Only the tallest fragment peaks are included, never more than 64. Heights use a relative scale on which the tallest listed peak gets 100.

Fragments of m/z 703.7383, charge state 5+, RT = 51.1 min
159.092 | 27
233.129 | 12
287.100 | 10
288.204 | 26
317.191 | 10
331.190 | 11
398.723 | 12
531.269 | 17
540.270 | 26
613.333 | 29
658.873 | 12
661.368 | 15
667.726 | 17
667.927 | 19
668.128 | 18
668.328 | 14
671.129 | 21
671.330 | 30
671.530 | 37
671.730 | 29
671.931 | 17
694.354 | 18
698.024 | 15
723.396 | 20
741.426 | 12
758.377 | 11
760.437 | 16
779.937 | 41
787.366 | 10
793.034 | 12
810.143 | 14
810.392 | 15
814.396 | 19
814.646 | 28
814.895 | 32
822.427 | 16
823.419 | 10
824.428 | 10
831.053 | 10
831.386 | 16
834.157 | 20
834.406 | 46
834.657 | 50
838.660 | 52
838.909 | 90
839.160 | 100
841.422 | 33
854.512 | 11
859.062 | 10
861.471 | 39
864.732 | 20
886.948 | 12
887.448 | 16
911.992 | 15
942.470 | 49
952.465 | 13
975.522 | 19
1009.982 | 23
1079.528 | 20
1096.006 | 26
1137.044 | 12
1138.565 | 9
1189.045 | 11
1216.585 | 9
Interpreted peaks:
288.204	y2
694.354	y5
841.422	y6
942.470	y7
1079.528	y8
540.270	y8++
1216.585	y9
758.377	y11++
822.427	y12++
886.948	y13++
952.465	y14++
1009.982	y15++
1096.006	y16++
1189.045	y17++
793.034	y17+++
831.053	y18+++
864.732	y19+++
671.129	y26^5
823.419	y6-H2O
233.129	a2
159.092	W immonium
671.330	y26^5 M+1
671.530	y26^5 M+2
671.730	y26^5 M+3
824.428	y6-H2O M+1
831.386	y18+++ M+1
887.448	y13++ M+1
Assignment: YPIEHGIITNWD[Carbamidomethyl]DMEKIWHHTFYNELR
Certainty: favoured
Precursor neutral mass: 3513.655 Da

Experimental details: The sample comes from Homo sapiens. The sample: strain: HEK-293T; material: cells; genotype: Flag empty vector; treatment: anti-Flag immunoprecipitation; time: 48 h after transfection; extract: Flag M2-agarose pull-down, SDS-PAGE. Digested with trypsin. MS instrument: Orbitrap Fusion Lumos | fragmentation: HCD.